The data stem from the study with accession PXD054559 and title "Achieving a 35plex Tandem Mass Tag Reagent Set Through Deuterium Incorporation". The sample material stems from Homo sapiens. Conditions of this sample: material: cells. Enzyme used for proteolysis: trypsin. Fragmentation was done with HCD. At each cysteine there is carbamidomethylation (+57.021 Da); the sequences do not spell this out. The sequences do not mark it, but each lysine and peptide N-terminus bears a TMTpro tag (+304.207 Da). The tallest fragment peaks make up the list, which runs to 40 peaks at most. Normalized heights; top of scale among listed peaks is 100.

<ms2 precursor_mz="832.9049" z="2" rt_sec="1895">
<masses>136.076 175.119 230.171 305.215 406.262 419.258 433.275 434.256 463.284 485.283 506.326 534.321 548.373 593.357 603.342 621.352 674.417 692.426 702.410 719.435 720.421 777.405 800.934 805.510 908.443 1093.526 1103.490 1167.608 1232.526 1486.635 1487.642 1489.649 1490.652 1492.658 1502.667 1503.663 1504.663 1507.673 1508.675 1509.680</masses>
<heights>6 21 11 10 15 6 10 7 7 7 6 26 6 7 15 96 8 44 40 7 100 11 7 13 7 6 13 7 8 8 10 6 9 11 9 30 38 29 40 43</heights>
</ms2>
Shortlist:
1) QETNMANFSYR - 0.90
PTMs: only the fixed ones; Elemental formula: C65[13C]7H110N18[15N]2O23S; Calculated mass: 1663.7949 Da; Explained intensity: 16%; Bonds covered: 6 of 10; From protein: Ras-associated and pleckstrin homology domains-containing protein 1 (RAPH1, Q70E73); Protein positions: 58-68; Residues the ladder does not order: T3-N4, A6-N7, F8-Y10
Ions assigned: 175.119 (y1), 1103.490 (y9), 1232.526 (y10), 433.275 (b1), 777.405 (b4), 908.443 (b5), 1093.526 (b7), 534.321 (a2), 136.076 (imm. Y), 305.215 (cleaved tag)